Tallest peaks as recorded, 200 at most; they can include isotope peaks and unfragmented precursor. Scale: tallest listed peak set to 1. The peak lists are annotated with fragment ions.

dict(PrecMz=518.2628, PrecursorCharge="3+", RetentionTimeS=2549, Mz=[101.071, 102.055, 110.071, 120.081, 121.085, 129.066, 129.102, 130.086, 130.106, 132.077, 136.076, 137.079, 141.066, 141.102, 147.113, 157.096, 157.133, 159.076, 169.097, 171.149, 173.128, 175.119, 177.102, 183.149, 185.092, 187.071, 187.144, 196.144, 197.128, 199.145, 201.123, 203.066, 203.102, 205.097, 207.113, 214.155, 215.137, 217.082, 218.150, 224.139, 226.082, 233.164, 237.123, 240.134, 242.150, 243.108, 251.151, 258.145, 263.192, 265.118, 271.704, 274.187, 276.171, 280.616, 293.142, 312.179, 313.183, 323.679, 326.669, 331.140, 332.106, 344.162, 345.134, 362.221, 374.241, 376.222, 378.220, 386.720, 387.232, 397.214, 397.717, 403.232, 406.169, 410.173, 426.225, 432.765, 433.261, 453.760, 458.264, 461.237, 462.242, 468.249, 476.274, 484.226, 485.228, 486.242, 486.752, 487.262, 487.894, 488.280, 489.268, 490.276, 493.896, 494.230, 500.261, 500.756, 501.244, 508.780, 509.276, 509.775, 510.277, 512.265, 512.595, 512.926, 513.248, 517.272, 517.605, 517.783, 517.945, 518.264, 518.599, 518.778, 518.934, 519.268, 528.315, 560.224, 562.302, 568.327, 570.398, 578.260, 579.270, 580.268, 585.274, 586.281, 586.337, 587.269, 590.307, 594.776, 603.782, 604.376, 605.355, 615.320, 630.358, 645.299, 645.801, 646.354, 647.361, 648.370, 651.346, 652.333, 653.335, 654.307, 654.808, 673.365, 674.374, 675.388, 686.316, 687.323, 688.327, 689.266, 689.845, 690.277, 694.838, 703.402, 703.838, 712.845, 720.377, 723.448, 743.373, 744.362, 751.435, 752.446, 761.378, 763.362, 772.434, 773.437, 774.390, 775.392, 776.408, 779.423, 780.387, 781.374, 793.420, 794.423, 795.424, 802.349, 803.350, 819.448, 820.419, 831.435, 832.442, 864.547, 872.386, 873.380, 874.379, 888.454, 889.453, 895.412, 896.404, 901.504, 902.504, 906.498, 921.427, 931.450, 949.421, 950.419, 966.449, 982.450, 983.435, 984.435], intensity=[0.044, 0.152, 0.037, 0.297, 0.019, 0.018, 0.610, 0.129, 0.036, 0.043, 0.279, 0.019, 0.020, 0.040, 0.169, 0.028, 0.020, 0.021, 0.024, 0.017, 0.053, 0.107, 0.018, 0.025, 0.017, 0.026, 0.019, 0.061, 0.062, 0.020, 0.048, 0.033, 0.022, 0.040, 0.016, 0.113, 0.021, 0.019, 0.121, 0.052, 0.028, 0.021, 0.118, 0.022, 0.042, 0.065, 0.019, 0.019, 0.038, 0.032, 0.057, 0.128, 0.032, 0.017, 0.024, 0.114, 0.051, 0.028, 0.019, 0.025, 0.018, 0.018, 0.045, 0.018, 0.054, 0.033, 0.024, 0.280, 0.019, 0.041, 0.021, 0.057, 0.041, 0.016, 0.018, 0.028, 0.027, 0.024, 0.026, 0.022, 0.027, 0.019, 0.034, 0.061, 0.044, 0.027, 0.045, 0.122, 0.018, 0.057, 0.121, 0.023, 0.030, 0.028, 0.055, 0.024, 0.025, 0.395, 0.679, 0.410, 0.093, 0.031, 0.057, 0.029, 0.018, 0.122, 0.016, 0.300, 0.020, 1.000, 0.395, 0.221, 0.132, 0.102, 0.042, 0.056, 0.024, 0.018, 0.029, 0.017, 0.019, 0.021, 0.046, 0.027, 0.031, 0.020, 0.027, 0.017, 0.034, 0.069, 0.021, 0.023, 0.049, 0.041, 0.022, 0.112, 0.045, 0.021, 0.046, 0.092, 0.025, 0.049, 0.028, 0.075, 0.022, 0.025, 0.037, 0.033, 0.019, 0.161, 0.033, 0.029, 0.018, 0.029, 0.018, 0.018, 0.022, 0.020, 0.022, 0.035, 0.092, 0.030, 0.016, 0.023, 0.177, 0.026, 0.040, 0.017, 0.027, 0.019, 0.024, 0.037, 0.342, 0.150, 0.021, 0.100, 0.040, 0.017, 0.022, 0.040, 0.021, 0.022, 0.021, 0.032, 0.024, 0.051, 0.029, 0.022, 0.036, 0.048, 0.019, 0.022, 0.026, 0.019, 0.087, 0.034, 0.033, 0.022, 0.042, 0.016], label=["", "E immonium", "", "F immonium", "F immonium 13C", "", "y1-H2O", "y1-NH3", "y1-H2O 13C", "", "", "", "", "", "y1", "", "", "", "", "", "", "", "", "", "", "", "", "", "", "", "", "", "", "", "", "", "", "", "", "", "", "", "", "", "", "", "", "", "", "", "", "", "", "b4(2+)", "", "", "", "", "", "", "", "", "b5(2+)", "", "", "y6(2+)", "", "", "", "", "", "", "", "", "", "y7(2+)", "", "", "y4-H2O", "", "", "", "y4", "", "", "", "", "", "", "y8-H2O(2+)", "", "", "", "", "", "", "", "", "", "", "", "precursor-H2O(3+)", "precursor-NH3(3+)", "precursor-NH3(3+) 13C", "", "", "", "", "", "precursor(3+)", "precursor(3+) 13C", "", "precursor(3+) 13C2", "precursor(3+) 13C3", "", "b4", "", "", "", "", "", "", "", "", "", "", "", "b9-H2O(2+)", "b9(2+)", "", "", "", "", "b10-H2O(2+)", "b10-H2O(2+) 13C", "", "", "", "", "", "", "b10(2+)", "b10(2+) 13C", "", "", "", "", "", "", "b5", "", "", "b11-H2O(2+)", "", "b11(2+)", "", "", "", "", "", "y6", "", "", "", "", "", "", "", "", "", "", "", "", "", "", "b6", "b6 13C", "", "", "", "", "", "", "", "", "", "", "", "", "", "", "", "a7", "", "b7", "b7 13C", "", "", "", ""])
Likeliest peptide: C(cam)RNEELFKETVK, secure
PTMs: carbamidomethylation on C1
Chemical formula: C66H109N19O22S
Calculated mass: 1551.7715 Da
Cleavages seen: 8 of 11
Looks chimeric with: QLFKDEVR (2+), giving y1 175.12, b2 242.15, y2 274.19, y3 403.23, y5 646.35, b6 761.38, y6 793.42, y7 906.50

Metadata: enzyme=trypsin. Which instrument and fragmentation? Orbitrap Exploris 480 and HCD.